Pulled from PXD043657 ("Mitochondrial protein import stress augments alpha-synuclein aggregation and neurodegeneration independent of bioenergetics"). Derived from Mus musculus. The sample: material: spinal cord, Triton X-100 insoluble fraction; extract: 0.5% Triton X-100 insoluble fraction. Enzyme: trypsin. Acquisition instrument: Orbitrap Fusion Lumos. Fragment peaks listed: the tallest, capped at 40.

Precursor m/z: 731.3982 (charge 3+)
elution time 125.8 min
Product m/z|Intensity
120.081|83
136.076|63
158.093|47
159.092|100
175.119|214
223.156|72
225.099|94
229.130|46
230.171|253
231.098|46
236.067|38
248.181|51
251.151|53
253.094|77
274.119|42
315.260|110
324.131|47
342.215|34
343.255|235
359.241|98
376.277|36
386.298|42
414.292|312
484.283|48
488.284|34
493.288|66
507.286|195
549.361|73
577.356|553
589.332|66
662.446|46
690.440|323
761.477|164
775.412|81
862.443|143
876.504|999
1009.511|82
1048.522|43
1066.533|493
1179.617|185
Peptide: [+229.1629]-LAYIADHLGFSWTELAR
How sure: secure, 99%
Modifications: a TMT 6/10/11-plex tag on the N-terminus
Elemental formula: C100[13C]4H155N24[15N]O27
Theoretical neutral mass: 2191.1629 Da
Precursor error: +4.5 ppm
Explained intensity: 96%
Bond coverage: 15 of 16
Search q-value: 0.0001
Stretches of unproven order: L15-A16
Peak assignments:
- b6, 876.504
- b3, 577.356
- y9, 1066.533
- b4, 690.440
- b2, 414.292
- cleaved tag, 230.171
- b1, 343.255
- y1, 175.119
- b7 2+, 507.286
- y10, 1179.617
- b5, 761.477
- y7, 862.443
- a1, 315.260
- imm(W), 159.092
- y3, 359.241
- int(DH-CO), 225.099
- imm(F), 120.081
- y8, 1009.511
- y6, 775.412
- int(DH), 253.094
- a3, 549.361
- int(HL-CO), 223.156
- y5, 589.332
- imm(Y), 136.076
- int(HL), 251.151
- int(ADH), 324.131
- y1-NH3, 158.093
- int(TE), 231.098
- a4, 662.446
- y2-NH3, 229.130
- y9-H2O, 1048.522
- int(SW), 274.119
- a2, 386.298
- y4, 488.284
- y3-NH3, 342.215